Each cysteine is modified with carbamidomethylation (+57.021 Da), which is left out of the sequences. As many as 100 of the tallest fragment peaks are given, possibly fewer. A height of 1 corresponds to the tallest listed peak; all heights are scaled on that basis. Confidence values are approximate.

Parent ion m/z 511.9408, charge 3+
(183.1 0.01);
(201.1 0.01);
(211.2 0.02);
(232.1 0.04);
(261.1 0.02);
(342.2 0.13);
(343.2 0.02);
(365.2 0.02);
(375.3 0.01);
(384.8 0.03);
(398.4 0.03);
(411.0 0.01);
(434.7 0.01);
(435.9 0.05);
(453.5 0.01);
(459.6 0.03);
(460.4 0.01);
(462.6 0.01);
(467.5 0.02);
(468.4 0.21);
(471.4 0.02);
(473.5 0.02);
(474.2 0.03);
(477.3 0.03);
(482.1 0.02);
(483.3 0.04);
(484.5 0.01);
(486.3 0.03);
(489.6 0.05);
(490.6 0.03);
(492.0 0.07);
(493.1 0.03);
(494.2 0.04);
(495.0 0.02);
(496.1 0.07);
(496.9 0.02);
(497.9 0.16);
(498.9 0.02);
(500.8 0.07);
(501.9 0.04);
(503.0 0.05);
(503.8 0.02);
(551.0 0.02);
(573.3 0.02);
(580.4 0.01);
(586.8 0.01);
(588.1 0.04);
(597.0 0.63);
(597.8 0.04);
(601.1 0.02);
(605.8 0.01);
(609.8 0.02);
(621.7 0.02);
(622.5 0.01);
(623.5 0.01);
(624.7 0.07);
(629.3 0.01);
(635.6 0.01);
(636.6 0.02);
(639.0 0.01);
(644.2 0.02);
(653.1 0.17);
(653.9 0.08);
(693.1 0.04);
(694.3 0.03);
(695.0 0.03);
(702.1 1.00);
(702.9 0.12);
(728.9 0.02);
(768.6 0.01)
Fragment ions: y(6)(2+) = 384.8 | y(10)(2+) = 597.0 | y(11)(2+) +I = 653.1 | y(12)(2+) +P = 702.1 | y(12)(3+) = 468.4 | b(3) +MPI = 342.2
Best candidate: MPIPVLDHQQIDK
Est. probability: 0.99
Chemical formula: C68H112N18O20S | Precursor mass error: -1.0 ppm | Matched intensity: 53% | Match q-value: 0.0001 | Protein: Phytanoyl-CoA dioxygenase (Tb09.160.5320, Q38EL9) | Organism: Trypanosoma brucei | Neutral mass: 1532.801 Da | Residues whose order the peaks leave open: P4-D7, H8-K13

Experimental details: Taxon: Trypanosoma brucei brucei TREU927. Sample details: strain: TREU927; material: affinity-purified mitoribosomal small subunit assembly intermediate. Proteins were cut into peptides with trypsin. Data acquired on LTQ Orbitrap Elite. Fragment m/z values are accurate only to about 0.5.